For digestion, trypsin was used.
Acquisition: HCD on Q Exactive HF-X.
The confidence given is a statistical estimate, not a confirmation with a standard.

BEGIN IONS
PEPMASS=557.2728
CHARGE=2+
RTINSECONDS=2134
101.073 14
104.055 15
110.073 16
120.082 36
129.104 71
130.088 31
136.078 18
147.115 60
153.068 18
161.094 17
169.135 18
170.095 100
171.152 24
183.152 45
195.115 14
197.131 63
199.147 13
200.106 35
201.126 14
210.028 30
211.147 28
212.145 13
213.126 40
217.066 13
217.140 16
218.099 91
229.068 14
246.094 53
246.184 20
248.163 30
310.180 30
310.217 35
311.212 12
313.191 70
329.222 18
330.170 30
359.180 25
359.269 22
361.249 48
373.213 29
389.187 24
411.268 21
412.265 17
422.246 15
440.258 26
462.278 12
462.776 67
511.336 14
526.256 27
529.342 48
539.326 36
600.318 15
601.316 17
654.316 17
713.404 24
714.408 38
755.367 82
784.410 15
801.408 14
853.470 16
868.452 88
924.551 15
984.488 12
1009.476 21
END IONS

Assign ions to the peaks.
- y1+, 147.115
- y2+, 310.180
- y4+, 526.256
- y5+, 654.316
- y6+, 755.367
- y7+, 868.452
- b2+, 246.094
- b3+, 359.180
- y1-H2O+, 129.104
- y1-NH3+, 130.088
- b2-NH3+, 229.068
- a2+, 218.099
- immonium Q, 101.073
- immonium M, 104.055
- immonium Y, 136.078

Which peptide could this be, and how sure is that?
NMLTQSEYK
Probability correct: 0.99